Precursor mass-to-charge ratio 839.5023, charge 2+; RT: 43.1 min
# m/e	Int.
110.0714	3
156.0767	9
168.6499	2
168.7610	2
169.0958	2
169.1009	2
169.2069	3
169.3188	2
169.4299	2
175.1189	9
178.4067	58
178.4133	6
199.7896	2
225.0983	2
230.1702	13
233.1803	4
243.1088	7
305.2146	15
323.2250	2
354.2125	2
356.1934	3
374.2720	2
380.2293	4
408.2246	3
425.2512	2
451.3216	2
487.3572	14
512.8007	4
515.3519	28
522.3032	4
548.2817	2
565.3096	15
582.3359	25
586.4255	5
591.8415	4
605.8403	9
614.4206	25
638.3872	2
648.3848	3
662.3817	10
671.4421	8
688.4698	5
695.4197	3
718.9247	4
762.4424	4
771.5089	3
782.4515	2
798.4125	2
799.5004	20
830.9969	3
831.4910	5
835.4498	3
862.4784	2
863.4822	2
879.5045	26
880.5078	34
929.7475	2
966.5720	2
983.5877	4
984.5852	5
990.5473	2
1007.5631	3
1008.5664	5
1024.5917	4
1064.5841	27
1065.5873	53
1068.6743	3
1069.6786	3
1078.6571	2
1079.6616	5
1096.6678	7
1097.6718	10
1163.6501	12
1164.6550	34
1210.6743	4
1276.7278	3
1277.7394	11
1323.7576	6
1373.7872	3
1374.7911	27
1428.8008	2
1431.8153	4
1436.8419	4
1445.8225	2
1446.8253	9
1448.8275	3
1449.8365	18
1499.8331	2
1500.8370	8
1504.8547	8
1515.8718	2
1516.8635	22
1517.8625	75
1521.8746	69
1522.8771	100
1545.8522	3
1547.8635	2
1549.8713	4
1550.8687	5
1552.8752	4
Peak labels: y1 = 175.12, intact tag = 305.21, y3-17 = 354.21, a1 = 374.27, internal PGGPV = 408.22, a2 = 487.36, b2 = 515.35, y6-17 = 565.31, y6 = 582.34, a3 = 586.43, b3 = 614.42, b4 = 671.44, y7 = 695.42, a5 = 771.51, y8 = 782.45, b5 = 799.50, prec-17^2 = 831.00, prec-17^2 isotope = 831.49, y9-17 = 862.48, y9-17 isotope = 863.48, y9 = 879.50, b7 = 983.59, b7 isotope = 984.59, y10 = 1007.56, y11 = 1064.58, a8 = 1068.67, a8 isotope = 1069.68, b8-18 = 1078.66, b8 = 1096.67, y12 = 1163.65, y13 = 1276.73
Call: [TMTpro]-PIVGQPSIPGGPVR - 0.99
PTMs: a TMTpro tag on the N-terminus; Elemental formula: C70[13C]7H129N19[15N]2O20; Error: +0.1 ppm; Explained intensity: 28%; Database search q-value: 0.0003; Species: Bos taurus; Residues the ladder does not order: P9-V13

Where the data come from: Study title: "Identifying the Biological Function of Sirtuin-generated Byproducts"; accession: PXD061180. The sample was taken from Homo sapiens. HCT116 NP-40 lysates treated 30 min with 1 mM metabolite or water, heated 48-58 °C, soluble fraction pooled, SP3 trypsin/LysC digestion, TMTpro labelling, basic RP fractionation (12 fractions), nanoLC-MS/MS on Orbitrap Fusion Lumos, HCD MS2. The sample: strain: HCT116; material: cell lysate; extract: soluble fraction after 48-58 °C heat gradient; multiplexed treatments: water control, O-acetyl-ADP-ribose, ADP-ribose, nicotinamide, NAD, AMP (1 mM each). Proteolysis was carried out with trypsin. These are HCD spectra acquired on Orbitrap Fusion Lumos.